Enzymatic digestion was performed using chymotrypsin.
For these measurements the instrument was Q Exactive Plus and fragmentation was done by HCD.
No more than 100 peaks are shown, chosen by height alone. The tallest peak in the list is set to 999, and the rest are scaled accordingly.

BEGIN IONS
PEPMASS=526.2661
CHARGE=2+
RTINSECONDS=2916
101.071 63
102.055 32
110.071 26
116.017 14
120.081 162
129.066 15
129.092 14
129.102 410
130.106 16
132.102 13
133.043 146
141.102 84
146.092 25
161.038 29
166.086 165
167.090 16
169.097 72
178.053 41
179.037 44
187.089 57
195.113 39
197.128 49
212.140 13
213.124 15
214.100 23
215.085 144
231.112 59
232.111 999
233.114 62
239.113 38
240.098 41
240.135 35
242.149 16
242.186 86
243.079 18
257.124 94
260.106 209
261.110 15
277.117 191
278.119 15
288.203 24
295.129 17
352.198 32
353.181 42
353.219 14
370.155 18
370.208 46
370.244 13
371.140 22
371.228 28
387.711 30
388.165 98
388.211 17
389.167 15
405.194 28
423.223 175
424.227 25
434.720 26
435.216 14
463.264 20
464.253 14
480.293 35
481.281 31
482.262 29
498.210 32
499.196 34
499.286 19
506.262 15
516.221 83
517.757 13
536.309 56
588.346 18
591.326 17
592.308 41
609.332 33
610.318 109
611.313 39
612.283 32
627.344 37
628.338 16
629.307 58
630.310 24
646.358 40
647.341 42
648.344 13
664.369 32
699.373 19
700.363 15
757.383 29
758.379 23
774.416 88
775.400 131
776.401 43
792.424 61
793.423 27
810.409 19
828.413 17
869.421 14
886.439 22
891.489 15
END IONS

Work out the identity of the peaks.
166.086: y1+ +F, 295.129: y2+ +E, 423.223: y3+ +K, 536.309: y4+ +L, 664.369: y5+ +Q, 792.424: y6+ +Q, 891.489: y7+ +V, 260.106: b2+ +C[Carbamidomethyl]V, 388.165: b3+ +Q, 516.221: b4+ +Q, 629.307: b5+ +L, 886.439: b7+ +KE, 277.117: y2-H2O+, 646.358: y5-H2O+, 647.341: y5-NH3+, 774.416: y6-H2O+, 775.400: y6-NH3+, 387.711: y6-H2O++, 370.155: b3-H2O+, 371.140: b3-NH3+, 498.210: b4-H2O+, 499.196: b4-NH3+, 612.283: b5-NH3+, 869.421: b7-NH3+, 434.720: b7-H2O++, 435.216: b7-NH3++, 133.043: a1+, 232.111: a2+, 517.757: precursor-NH3++, 242.149: internal QL, 242.186: internal LK, 257.124: internal QQ, 353.219: internal LKE-H2O, 370.208: internal QQL, 370.244: internal QLK, 371.228: internal LKE, 499.286: internal QLKE, 101.071: immonium Q, 102.055: immonium E, 120.081: immonium F, 167.090: y1+ isotope, 233.114: a2+ isotope, 261.110: b2+ isotope, 278.119: y2-H2O+ isotope, 388.211: y6-H2O++ isotope, 389.167: b3+ isotope, 424.227: y3+ isotope, 630.310: b5+ isotope, 648.344: y5-NH3+ isotope, 776.401: y6-NH3+ isotope, 793.423: y6+ isotope

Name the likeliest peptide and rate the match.
1. C[Carbamidomethyl]VQQLKEF - 99%